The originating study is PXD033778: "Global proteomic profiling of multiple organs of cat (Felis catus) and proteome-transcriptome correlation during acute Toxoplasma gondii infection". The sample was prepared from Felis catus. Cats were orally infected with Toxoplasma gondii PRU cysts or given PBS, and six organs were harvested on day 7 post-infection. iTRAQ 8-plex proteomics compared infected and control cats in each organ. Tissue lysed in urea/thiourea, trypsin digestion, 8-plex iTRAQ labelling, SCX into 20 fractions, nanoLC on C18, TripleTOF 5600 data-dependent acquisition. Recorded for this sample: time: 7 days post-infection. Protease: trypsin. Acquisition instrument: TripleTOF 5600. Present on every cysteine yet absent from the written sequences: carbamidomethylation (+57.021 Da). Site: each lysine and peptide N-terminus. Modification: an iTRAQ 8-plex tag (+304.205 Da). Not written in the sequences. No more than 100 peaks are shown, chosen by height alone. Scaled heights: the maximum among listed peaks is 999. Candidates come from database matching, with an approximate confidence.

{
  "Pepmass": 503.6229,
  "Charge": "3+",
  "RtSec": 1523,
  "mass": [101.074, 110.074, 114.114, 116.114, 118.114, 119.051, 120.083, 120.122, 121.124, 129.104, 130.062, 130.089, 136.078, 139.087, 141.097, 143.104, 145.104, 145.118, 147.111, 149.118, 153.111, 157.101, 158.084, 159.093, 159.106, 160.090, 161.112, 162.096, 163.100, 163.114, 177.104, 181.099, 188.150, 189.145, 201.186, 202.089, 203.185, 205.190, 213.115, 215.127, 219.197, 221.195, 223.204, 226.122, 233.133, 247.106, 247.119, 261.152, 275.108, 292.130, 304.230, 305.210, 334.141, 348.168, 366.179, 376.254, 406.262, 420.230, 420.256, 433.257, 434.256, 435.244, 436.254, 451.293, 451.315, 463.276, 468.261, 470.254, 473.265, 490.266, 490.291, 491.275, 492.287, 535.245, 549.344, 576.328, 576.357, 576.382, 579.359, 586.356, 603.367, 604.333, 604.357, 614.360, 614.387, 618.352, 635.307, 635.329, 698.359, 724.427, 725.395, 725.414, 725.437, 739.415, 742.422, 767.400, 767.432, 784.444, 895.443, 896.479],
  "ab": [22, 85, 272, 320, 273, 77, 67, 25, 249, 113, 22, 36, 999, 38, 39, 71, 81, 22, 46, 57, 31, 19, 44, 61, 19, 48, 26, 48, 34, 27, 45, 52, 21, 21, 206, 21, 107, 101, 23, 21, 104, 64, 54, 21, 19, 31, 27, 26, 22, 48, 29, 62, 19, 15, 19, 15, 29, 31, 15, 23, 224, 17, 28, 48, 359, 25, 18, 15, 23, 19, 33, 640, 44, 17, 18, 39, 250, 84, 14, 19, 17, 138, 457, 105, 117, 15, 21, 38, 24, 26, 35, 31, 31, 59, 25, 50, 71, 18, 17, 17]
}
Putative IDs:
1. EGLYQYK, 99%
Mods: only the fixed ones | Theoretical neutral mass: 1507.8496 Da | Precursor error: -1.8 ppm | Intensity explained: 55% | Backbone bonds with an ion: 6 of 6 | Neutral mass: 1507.847 Da | Order not fixed by the main ion series: none
Peaks accounted for: [(114.11, "tag reporter"), (116.11, "tag reporter"), (118.11, "tag reporter"), (120.12, "tag reporter"), (136.08, "Y immonium"), (292.13, "int. YQ"), (305.21, "cleaved tag"), (406.26, "a1"), (434.26, "b1"), (451.32, "y1"), (463.28, "a2"), (473.27, "b2-H2O"), (491.28, "b2"), (576.36, "a3"), (586.36, "b3-H2O"), (604.36, "b3"), (614.39, "y2"), (724.43, "y3-H2O"), (725.41, "y3-NH3"), (767.43, "b4")]